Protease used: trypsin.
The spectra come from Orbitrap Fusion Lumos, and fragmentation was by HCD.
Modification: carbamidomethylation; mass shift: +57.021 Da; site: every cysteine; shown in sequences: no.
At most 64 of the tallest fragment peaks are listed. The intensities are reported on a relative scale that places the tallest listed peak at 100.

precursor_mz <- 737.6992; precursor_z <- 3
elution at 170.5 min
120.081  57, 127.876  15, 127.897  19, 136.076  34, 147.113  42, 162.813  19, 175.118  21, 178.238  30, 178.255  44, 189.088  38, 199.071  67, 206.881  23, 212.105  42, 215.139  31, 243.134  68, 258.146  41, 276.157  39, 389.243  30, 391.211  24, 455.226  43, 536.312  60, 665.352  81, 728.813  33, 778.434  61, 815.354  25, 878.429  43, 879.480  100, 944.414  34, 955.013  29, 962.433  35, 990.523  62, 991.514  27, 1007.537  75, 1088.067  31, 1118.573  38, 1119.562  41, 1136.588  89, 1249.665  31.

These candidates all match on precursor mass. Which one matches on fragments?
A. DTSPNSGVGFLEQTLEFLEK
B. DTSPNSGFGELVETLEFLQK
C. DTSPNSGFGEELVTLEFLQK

A. For the b and y ions, the match counts are 12 for A, 2 for B and 1 for C.

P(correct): 99%
Fragment ions: F immonium (120.081), y1 (147.113), a2 (189.088), b2-H2O (199.071), int(PN) (212.105), int(TL) (215.139), int(LE) (243.134), y2-H2O (258.146), y2 (276.157), y3 (389.243), int(PNSGV) (455.226), y4 (536.312), y5 (665.352), y6 (778.434), b9 (815.354), y7 (879.480), b10-H2O (944.414), b10 (962.433), y8-NH3 (990.523), y8 (1007.537), y9-H2O (1118.573), y9-NH3 (1119.562), y9 (1136.588), y10 (1249.665)